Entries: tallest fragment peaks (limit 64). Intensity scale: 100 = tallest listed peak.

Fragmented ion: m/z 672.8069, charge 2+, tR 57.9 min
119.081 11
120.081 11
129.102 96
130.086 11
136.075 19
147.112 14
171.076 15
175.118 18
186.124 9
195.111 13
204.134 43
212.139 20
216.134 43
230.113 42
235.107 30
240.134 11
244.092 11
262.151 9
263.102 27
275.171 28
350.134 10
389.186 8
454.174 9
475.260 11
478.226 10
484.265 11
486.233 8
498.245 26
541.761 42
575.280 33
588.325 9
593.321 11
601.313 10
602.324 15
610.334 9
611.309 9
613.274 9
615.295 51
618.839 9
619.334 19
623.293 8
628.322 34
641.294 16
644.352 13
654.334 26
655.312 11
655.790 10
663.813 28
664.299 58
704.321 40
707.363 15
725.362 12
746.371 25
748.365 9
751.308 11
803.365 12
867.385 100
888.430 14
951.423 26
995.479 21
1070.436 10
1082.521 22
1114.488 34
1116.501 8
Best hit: N(deam)FSKYEGNEAGK
ID confidence: confident
Other candidates: none
Mods: deamidation on N1; Theoretical neutral mass: 1343.5994 Da; Precursor mass error: -0.1 ppm; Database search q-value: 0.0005; Taxon: [Clostridium] asparagiforme; Observed mass: 1343.599 Da
Matched peaks:
147.112: y1+
204.134: y2+
275.171: y3+
575.280: y6+
704.321: y7+
867.385: y8+
995.479: y9+
498.245: y9++
1082.521: y10+
541.761: y10++
615.295: y11++
263.102: b2+
350.134: b3+
478.226: b4+
641.294: b5+
1070.436: b9+
129.102: y1-H2O+
130.086: y1-NH3+
186.124: y2-H2O+
623.293: b5-H2O+
235.107: a2+
663.813: parent-H2O++
664.299: parent-NH3++
216.134: internal SK
244.092: internal NE
120.081: imm(F)
136.075: imm(Y)

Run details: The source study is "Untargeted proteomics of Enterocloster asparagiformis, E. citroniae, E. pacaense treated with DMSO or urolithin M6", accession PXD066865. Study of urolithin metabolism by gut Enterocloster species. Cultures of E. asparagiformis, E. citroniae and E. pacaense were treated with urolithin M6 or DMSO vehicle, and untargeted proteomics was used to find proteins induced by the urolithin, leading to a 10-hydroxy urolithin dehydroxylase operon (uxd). The sample: material: cell lysate; treatment: vehicle (DMSO); time: 4 h. Digested with trypsin. The peptides were measured on Orbitrap Fusion.